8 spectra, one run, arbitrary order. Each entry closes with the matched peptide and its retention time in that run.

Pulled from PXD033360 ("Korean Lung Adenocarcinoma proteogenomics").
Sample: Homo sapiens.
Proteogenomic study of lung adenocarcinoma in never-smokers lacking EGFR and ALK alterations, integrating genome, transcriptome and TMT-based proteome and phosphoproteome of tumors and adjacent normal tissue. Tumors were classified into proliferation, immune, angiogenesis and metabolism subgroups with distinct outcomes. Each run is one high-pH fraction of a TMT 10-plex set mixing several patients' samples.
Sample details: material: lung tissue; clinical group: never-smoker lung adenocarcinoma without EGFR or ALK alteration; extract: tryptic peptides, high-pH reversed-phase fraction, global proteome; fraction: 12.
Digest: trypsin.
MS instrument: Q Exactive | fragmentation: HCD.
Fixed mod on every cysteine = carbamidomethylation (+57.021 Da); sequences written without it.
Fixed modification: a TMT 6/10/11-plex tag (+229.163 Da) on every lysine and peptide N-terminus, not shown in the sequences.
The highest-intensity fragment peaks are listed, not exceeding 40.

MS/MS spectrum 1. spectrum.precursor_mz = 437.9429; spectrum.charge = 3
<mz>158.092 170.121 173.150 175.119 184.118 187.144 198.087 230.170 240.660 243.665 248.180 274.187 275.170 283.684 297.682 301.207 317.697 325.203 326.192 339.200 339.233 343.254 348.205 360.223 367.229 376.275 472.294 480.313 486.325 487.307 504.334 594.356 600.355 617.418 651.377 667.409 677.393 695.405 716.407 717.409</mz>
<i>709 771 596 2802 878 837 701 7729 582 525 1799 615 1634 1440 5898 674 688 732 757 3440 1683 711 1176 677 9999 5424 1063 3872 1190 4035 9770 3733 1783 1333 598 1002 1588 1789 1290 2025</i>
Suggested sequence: HLNTIQK
How sure: secure
What each peak is: 367.229 is b(1)+ | 504.334 is y(2)+ | 230.170 is cleaved tag | 297.682 is b(3)++ | 376.275 is y(1)+ | 487.307 is y(2)-NH3+ | 480.313 is b(2)+ | 594.356 is b(3)+ | 339.200 is b(4)-H2O++ | 695.405 is b(4)+ | 339.233 is a(1)+ | 677.393 is b(4)-H2O+ | 617.418 is y(3)+ | 486.325 is y(2)-H2O+ | 348.205 is b(4)++ | 667.409 is a(4)+ | 184.118 is b(1)++ | 240.660 is b(2)++
Elution time: 94.2 minutes

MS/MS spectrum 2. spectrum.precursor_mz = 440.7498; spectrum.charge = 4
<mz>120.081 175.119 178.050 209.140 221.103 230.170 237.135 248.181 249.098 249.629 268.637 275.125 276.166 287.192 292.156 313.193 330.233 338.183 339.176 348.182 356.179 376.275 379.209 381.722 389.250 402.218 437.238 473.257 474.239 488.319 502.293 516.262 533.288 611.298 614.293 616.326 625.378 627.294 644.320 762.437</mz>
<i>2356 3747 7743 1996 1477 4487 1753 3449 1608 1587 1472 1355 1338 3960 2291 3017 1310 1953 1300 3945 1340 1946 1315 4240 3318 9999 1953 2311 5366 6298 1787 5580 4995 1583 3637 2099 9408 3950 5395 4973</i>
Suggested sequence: GDNQILQHHVLTR
How sure: secure
What each peak is: 402.218 is b(2)+ | 625.378 is y(5)+ | 488.319 is y(4)+ | 516.262 is b(3)+ | 644.320 is b(4)+ | 762.437 is y(6)+ | 230.170 is cleaved tag | 381.722 is y(6)++ | 287.192 is b(1)+ | 627.294 is b(4)-NH3+ | 175.119 is y(1)+ | 389.250 is y(3)+ | 313.193 is y(5)++ | 616.326 is a(4)+ | 209.140 is internal HV-CO | 437.238 is y(7)-NH3++ | 502.293 is y(8)++ | 237.135 is internal HV | 275.125 is internal HH | 276.166 is y(2)+ | 379.209 is internal LQH
Elution time: 97.5 minutes

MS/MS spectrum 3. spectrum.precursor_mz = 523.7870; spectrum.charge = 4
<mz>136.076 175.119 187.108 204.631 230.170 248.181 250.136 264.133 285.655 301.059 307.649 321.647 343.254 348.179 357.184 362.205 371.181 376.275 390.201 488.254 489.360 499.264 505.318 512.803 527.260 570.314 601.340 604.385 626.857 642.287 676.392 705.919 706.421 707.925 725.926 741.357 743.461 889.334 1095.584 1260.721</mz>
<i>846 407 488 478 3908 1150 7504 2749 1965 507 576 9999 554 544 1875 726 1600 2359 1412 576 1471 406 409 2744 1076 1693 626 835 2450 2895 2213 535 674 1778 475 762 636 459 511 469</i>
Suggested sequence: CHDVVIDTYRDLK
How sure: secure
What each peak is: 321.647 is b(3)++ | 230.170 is cleaved tag | 642.287 is b(3)+ | 264.133 is b(2)++ | 512.803 is y(6)++ | 626.857 is y(8)++ | 376.275 is y(1)+ | 676.392 is y(9)++ | 570.314 is y(7)++ | 371.181 is b(4)++ | 489.360 is y(2)+ | 390.201 is b(1)+ | 527.260 is b(2)+ | 136.076 is imm Y | 604.385 is y(3)+ | 741.357 is b(4)+ | 362.205 is a(1)+ | 743.461 is y(4)-NH3+ | 725.926 is y(10)++ | 499.264 is a(2)+
Elution time: 126.8 minutes

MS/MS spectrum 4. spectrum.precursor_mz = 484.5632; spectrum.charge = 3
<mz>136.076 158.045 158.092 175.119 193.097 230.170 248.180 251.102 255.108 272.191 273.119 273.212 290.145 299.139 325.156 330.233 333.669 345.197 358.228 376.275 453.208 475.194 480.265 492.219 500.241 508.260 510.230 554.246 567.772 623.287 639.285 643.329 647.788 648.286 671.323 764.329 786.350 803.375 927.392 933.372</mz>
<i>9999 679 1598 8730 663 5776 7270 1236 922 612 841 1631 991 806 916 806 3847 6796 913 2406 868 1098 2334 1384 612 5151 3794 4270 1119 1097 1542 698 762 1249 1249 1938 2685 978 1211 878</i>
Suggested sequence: DYYDRGYDR
How sure: secure
What each peak is: 136.076 is imm Y | 175.119 is y(1)+ | 345.197 is b(1)+ | 230.170 is cleaved tag | 508.260 is b(2)+ | 554.246 is y(8)++ | 333.669 is y(5)++ | 510.230 is y(4)+ | 786.350 is b(4)+ | 480.265 is a(2)+ | 764.329 is y(6)-NH3+ | 158.092 is y(1)-NH3+ | 639.285 is b(8)++ | 492.219 is y(4)-H2O+ | 671.323 is b(3)+ | 927.392 is y(7)-NH3+ | 290.145 is y(2)+ | 325.156 is y(5)-NH3++ | 453.208 is y(3)+ | 273.119 is y(2)-NH3+ | 643.329 is a(3)+ | 500.241 is b(6)++
Elution time: 92.8 minutes

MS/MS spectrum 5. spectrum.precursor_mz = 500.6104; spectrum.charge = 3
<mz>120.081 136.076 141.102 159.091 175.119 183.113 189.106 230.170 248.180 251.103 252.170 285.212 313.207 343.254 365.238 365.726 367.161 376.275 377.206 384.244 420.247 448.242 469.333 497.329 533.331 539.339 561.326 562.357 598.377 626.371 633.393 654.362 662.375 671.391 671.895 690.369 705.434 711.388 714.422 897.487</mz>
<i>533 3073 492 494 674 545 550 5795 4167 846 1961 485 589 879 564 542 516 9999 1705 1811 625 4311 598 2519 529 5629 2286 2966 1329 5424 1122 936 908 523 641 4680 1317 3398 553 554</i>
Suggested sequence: M[Oxidation]ALEVGDYK
How sure: secure
What each peak is: 376.275 is y(1)+ | 230.170 is cleaved tag | 539.339 is y(2)+ | 626.371 is b(4)-CH4SO+ | 690.369 is b(4)+ | 448.242 is b(2)+ | 711.388 is y(4)+ | 136.076 is imm Y | 497.329 is b(3)-CH4SO+ | 561.326 is b(3)+ | 384.244 is b(2)-CH4SO+ | 377.206 is b(1)+ | 654.362 is y(3)+ | 662.375 is a(4)+ | 420.247 is a(2)+ | 897.487 is b(7)-CH4SO+ | 533.331 is a(3)+
Elution time: 131.5 minutes

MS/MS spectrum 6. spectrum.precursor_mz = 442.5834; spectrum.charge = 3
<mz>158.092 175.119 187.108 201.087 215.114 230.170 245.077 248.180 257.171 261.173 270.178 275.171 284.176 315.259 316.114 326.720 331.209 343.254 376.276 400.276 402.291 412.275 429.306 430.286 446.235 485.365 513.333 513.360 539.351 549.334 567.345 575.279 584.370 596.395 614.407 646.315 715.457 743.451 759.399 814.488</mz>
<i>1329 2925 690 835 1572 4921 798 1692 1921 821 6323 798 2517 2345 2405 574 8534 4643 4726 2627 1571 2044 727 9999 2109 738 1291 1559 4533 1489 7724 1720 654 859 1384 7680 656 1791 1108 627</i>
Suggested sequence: LSHIAEDVGR
How sure: secure
What each peak is: 430.286 is b(2)+ | 331.209 is y(3)+ | 567.345 is b(3)+ | 646.315 is y(6)+ | 230.170 is cleaved tag | 343.254 is b(1)+ | 539.351 is a(3)+ | 175.119 is y(1)+ | 284.176 is b(3)++ | 316.114 is internal AED | 315.259 is a(1)+ | 446.235 is y(4)+ | 412.275 is b(2)-H2O+ | 575.279 is y(5)+ | 215.114 is y(2)-NH3+ | 402.291 is a(2)+ | 549.334 is b(3)-H2O+ | 158.092 is y(1)-NH3+ | 759.399 is y(7)+ | 201.087 is internal AE | 245.077 is internal ED | 275.171 is b(3)-H2O++
Likely co-fragmented peptide: LGLTEAHK, charge 3, m/z 442.94; its peaks: 376.276 is y(1)+ | 400.276 is b(2)+ | 513.333 is y(2)+ | 513.360 is b(3)+ | 584.370 is y(3)+ | 614.407 is b(4)+ | 743.451 is b(5)+ | 814.488 is b(6)+
Elution time: 109.6 minutes

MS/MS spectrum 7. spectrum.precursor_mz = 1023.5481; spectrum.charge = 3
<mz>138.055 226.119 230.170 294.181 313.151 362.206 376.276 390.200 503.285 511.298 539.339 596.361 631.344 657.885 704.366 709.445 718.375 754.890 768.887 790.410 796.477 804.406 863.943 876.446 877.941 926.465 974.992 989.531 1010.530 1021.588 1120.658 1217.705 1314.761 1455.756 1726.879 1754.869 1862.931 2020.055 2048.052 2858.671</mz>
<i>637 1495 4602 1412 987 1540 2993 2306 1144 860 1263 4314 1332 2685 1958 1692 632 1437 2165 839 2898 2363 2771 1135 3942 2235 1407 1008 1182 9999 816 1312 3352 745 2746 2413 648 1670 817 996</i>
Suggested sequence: CLQSGTLFRDEAFPPVPQSLGYK
How sure: secure
What each peak is: 1021.588 is y(7)+ | 230.170 is cleaved tag | 596.361 is y(3)+ | 877.941 is b(13)++ | 1314.761 is y(10)+ | 376.276 is y(1)+ | 796.477 is y(5)+ | 1726.879 is a(13)+ | 657.885 is y(10)++ | 1754.869 is b(13)+ | 804.406 is b(12)++ | 390.200 is b(1)+ | 926.465 is b(14)++ | 768.887 is b(11)++ | 704.366 is b(10)++ | 709.445 is y(4)+ | 2020.055 is a(16)+ | 362.206 is a(1)+ | 226.119 is internal PQ | 294.181 is internal PPV | 974.992 is b(15)++ | 631.344 is b(3)+ | 1217.705 is y(9)+ | 539.339 is y(2)+ | 503.285 is b(2)+ | 876.446 is b(6)+ | 989.531 is b(7)+ | 313.151 is internal PQS | 511.298 is y(7)++ | 2048.052 is b(16)+ | 1120.658 is y(8)+ | 718.375 is b(4)+
Elution time: 162.3 minutes

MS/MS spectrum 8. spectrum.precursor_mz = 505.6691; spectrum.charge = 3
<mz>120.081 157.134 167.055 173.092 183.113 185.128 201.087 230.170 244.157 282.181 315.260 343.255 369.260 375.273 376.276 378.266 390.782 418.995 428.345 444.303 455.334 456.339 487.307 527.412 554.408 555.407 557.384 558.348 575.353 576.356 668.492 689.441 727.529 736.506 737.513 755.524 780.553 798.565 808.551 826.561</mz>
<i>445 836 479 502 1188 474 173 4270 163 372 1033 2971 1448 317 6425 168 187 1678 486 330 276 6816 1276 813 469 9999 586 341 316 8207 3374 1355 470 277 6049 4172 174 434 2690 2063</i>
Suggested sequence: LLVLSALAEK
How sure: secure
What each peak is: 555.407 is b(3)+ | 576.356 is y(3)+ | 456.339 is b(2)+ | 376.276 is y(1)+ | 737.513 is b(5)-H2O+ | 230.170 is cleaved tag | 755.524 is b(5)+ | 668.492 is b(4)+ | 343.255 is b(1)+ | 808.551 is b(6)-H2O+ | 826.561 is b(6)+ | 689.441 is y(4)+ | 487.307 is y(2)-H2O+ | 315.260 is a(1)+ | 157.134 is internal AL-CO | 527.412 is a(3)+ | 173.092 is internal AE-CO | 428.345 is a(2)+ | 185.128 is internal AL | 727.529 is a(5)+ | 798.565 is a(6)+ | 558.348 is y(3)-H2O+ | 201.087 is internal AE | 244.157 is y(2)-H2O++
Elution time: 172.7 minutes